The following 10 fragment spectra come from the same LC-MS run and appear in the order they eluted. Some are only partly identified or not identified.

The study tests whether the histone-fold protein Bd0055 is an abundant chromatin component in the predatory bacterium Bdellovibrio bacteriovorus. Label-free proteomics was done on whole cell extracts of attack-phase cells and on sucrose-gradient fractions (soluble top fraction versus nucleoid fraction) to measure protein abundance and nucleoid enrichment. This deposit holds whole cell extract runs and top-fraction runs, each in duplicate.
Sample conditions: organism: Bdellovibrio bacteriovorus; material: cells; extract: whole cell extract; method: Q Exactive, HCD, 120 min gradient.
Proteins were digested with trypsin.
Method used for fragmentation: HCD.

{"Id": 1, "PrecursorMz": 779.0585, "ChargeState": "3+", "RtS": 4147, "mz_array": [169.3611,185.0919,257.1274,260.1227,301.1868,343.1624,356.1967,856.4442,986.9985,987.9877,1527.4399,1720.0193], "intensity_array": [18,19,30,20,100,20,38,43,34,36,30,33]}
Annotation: 301.1868 y3; 856.4442 y15^2; 986.9985 y17^2; 260.1227 b3; 343.1624 b4-18
Call: TGTTNFDQEALLYHQQGKPGK as its M+2 isotope
Conf.: 0.60
Precursor neutral mass: 2334.154 Da (M+2 peak)

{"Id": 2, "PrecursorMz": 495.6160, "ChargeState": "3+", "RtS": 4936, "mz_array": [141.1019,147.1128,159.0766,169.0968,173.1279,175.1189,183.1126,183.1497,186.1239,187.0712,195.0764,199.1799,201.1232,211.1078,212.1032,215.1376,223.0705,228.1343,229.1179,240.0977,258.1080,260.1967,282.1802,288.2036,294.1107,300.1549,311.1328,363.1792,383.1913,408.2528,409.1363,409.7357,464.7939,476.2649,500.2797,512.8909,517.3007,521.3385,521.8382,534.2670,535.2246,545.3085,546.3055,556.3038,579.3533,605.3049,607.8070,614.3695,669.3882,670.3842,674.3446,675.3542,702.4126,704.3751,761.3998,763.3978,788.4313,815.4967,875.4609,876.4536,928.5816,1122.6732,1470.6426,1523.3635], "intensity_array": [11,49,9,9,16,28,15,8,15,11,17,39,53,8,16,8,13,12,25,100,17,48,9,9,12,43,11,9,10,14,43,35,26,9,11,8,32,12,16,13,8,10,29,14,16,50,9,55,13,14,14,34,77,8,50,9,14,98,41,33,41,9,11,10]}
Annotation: 147.1128 y1; 260.1967 y2; 517.3007 y4; 702.4126 y5; 815.4967 y6; 408.2528 y6^2; 928.5816 y7; 464.7939 y7^2; 521.3385 y8^2; 614.3695 y10^2; 258.1080 b2; 669.3882 y11-18^2; 240.0977 b2-18; 311.1328 b3-18; 476.2649 b8-17^2; 159.0766 int AD-28; 187.0712 int AD; 201.1232 int DL-28; 229.1179 int DL; 300.1549 int ADL
Call: EQADLLLK(cam)QELK
Conf.: 0.75
Precursor neutral mass: 1483.826 Da

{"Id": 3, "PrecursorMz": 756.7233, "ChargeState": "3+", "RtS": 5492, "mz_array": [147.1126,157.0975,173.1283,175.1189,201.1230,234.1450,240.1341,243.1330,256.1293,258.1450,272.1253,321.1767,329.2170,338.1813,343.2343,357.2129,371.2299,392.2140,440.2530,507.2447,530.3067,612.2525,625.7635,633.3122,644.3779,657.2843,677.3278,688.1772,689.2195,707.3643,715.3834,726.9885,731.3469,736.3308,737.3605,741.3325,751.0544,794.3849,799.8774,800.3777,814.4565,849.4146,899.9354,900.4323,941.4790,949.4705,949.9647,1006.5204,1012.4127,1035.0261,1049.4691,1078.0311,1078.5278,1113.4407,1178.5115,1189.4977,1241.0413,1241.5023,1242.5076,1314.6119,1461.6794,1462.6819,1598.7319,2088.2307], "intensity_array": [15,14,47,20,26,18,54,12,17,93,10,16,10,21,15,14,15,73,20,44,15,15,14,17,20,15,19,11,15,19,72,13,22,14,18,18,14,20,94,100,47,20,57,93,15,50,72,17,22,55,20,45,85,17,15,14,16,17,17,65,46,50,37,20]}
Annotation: 147.1126 y1; 234.1450 y2; 321.1767 y3; 392.2140 y4; 507.2447 y5; 707.3643 y7; 794.3849 y8; 1314.6119 y12; 1461.6794 y13; 731.3469 y13^2; 1598.7319 y14; 799.8774 y14^2; 849.4146 y15^2; 899.9354 y16^2; 949.4705 y17^2; 1078.0311 y20^2; 201.1230 b2; 258.1450 b3; 371.2299 b4; 240.1341 b3-18; 173.1283 a2; 343.2343 a4; 751.0544 precursor-17^3; 338.1813 int TVH; 357.2129 int SGLV; 800.3777 y14^2+i; 900.4323 y16^2+i; 949.9647 y17^2+i; 1078.5278 y20^2+i; 1462.6819 y13+i
Call: ISGLVTVHFGYDK(cam)SSLDASSK
Conf.: 0.75
Precursor neutral mass: 2267.148 Da

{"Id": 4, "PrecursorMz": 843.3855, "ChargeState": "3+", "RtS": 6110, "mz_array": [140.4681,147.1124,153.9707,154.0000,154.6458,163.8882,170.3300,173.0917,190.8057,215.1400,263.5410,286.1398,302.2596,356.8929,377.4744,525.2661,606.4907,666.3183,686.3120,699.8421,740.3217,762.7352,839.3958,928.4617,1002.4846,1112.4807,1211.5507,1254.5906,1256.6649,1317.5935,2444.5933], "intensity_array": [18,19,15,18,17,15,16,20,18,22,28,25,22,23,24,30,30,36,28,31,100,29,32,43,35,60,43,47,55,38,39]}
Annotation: 147.1124 y1; 525.2661 y5; 1317.5935 y12; 740.3217 b7; 839.3958 b8; 1112.4807 b11; 1211.5507 b12; 173.0917 y4-17^2; 286.1398 int IN(deam)G
Call: HTSIN(deam)GEVSDAVGEM(ox)TNMIYGSAK
Conf.: 0.45
Other possibilities: HTSIN(deam)GEVSDAVGEMTNM(ox)IYGSAK 0.35
Precursor neutral mass: 2527.135 Da

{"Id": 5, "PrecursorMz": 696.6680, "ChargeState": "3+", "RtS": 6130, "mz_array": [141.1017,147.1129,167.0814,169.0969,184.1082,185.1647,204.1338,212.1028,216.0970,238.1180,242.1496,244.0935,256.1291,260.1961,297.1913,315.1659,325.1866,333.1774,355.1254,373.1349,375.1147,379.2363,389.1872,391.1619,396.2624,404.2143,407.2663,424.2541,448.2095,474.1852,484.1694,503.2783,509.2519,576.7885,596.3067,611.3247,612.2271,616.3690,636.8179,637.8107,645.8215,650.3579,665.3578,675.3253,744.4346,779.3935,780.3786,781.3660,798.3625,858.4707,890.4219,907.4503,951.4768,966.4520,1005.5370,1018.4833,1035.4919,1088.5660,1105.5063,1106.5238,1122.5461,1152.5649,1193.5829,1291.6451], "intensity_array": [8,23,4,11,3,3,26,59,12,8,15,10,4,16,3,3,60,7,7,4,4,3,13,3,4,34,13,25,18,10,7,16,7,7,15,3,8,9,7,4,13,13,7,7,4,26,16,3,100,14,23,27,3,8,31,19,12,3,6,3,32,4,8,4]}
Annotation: 147.1129 y1; 260.1961 y2; 407.2663 y3; 204.1338 y3^2; 650.3579 y5; 779.3935 y6; 907.4503 y7; 1035.4919 y8; 1122.5461 y9; 1193.5829 y10; 645.8215 y11^2; 212.1028 b2; 325.1866 b3; 424.2541 b4; 596.3067 b6; 798.3625 b8; 966.4520 b10; 890.4219 y7-17; 1018.4833 y8-17; 509.2519 y8-18^2; 1105.5063 y9-17; 636.8179 y11-18^2; 184.1082 a2; 297.1913 a3; 396.2624 a4; 141.1017 int PA-28; 169.0969 int PA; 216.0970 int SQ; 238.1180 int PAS-18; 244.0935 int EN; 256.1291 int PAS; 355.1254 int ENE-18; 373.1349 int ENE; 375.1147 int GDSD; 391.1619 int NEF
Call: PNIVGDSDPASQQENEFLK
Conf.: 0.99
Chemical formula: C89H138N24O34
Monoisotopic mass: 2086.9807 Da
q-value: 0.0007
Precursor neutral mass: 2086.982 Da

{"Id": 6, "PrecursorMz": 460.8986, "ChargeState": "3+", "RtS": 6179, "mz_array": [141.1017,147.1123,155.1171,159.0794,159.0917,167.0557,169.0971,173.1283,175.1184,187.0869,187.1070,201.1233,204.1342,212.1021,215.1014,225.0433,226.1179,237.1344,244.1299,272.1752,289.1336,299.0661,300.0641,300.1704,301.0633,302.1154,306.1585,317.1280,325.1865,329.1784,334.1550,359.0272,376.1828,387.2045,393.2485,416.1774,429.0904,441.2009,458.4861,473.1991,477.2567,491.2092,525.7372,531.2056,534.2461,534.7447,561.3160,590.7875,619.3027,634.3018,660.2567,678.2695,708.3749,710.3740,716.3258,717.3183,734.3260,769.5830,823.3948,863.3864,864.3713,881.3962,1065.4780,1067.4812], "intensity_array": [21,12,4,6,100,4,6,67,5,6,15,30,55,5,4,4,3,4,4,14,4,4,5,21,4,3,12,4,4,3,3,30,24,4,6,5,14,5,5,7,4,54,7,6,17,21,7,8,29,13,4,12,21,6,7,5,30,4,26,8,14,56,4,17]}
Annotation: 147.1123 y1; 204.1342 y2; 376.1828 y4; 491.2092 y5; 619.3027 y6; 734.3260 y7; 881.3962 y8; 441.2009 y8^2; 1067.4812 y9; 534.2461 y9^2; 590.7875 y10^2; 634.3018 y11^2; 201.1233 b2; 187.1070 y2-17; 473.1991 y5-18; 716.3258 y7-18; 863.3864 y8-18; 864.3713 y8-17; 525.7372 y9-17^2; 173.1283 a2; 244.1299 int DK; 272.1752 int LW-28; 300.1704 int LW; 306.1585 int WF-28; 334.1550 int WF; 387.2045 int SLW; 416.1774 int DKN(deam)G; 159.0917 immonium W; 534.7447 y9^2+i
Call: LSLWFDKN(deam)GDGK
Conf.: 0.99
Chemical formula: C63H93N15O20
Monoisotopic mass: 1379.6721 Da
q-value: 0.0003
Precursor neutral mass: 1379.674 Da

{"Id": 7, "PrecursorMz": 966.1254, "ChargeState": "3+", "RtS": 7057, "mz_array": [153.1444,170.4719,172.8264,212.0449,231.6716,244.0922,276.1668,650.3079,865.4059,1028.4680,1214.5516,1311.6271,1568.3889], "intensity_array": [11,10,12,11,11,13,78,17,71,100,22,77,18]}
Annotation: 276.1668 y2; 650.3079 y6; 865.4059 y8; 1028.4680 y9; 1214.5516 y11; 1311.6271 y12
Call: LSYEQVVASGYVSSNPSVYSQSTADTR as its M+1 isotope
Conf.: 0.55
Precursor neutral mass: 2895.354 Da (M+1 peak)

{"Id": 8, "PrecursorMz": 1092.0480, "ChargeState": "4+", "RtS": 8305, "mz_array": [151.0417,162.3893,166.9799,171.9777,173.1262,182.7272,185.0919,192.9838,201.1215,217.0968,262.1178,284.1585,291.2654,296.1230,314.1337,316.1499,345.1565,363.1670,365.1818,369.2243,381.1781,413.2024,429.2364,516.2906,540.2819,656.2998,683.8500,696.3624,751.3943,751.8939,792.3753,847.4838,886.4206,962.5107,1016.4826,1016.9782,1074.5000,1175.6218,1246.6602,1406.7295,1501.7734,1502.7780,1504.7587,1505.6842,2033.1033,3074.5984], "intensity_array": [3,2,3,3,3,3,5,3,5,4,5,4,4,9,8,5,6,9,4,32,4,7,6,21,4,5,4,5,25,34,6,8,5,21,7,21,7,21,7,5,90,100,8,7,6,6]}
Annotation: 369.2243 y3; 516.2906 y4; 847.4838 y7; 962.5107 y8; 1175.6218 y10; 1246.6602 y11; 1501.7734 y14; 751.3943 y14^2; 262.1178 b2; 363.1670 b3; 345.1565 b3-18; 1016.4826 b18-18^2; 1016.9782 b18-17^2; 185.0919 int PS; 201.1215 int TV; 296.1230 int PSE-18; 314.1337 int PSE; 316.1499 int SEV; 413.2024 int DPSI; 540.2819 int PGTANV; 751.8939 y14^2+i; 1502.7780 y14+i
Call: FNTINTVSYDHPDPSIFTVLTSPSEVPGTANVDFAIFPPR as its M+2 isotope
Conf.: 0.60
Precursor neutral mass: 4364.163 Da (M+2 peak)

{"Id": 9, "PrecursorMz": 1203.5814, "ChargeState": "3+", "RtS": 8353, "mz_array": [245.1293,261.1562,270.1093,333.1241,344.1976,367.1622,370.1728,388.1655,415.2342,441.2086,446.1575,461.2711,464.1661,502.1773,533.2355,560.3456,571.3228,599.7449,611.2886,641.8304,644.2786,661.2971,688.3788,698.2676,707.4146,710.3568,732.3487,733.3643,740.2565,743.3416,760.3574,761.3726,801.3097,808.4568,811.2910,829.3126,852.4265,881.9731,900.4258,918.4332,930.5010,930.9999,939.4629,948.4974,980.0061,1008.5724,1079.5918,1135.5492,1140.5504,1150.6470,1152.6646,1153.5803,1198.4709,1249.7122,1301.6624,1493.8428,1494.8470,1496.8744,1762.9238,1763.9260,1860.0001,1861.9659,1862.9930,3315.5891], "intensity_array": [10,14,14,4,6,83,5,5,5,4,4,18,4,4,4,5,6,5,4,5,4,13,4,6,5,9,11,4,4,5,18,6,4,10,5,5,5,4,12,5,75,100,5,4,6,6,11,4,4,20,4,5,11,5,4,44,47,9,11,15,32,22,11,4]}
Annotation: 261.1562 y2; 461.2711 y4; 560.3456 y5; 707.4146 y6; 808.4568 y7; 1008.5724 y9; 1079.5918 y10; 1150.6470 y11; 1249.7122 y12; 1493.8428 y14; 1762.9238 y17; 881.9731 y17^2; 1860.0001 y18; 930.5010 y18^2; 333.1241 b4; 464.1661 b5; 829.3126 b8; 1198.4709 b12; 446.1575 b5-18; 740.2565 b7-18; 811.2910 b8-18; 801.3097 a8; 270.1093 int PGD; 344.1976 int PFV; 367.1622 int PPGD; 370.1728 int APSN; 415.2342 int PFVA; 533.2355 int PSNAY; 661.2971 int PSNAYQ; 930.9999 y18^2+i; 1494.8470 y14+i; 1763.9260 y17+i
Call: MGGSMMYAPSNAYQVGTPPGDPFVAASLTFVSLNK as its M+3 isotope
Conf.: 0.90
Chemical formula: C161H245N39O49S3
Monoisotopic mass: 3604.7040 Da
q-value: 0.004
Precursor neutral mass: 3607.722 Da (M+3 peak)

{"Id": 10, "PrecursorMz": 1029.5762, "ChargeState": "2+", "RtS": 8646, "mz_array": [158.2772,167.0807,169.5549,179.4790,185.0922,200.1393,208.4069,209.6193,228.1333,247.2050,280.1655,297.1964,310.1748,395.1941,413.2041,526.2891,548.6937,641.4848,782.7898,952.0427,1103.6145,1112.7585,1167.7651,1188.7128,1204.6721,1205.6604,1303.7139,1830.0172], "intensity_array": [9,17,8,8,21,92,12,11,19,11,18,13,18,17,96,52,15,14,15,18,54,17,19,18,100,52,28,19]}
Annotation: 310.1748 y2; 1103.6145 y9; 1204.6721 y10; 1303.7139 y11; 228.1333 b2; 395.1941 b4-17; 200.1393 a2; 297.1964 a3; 167.0807 int PS-18; 185.0922 int PS; 413.2041 int PSID
Call: NLPSIDLVTGYSLLFLYK as its M+2 isotope
Conf.: 0.90
Chemical formula: C99H154N20O27
Monoisotopic mass: 2055.1292 Da
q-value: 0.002
Precursor neutral mass: 2057.138 Da (M+2 peak)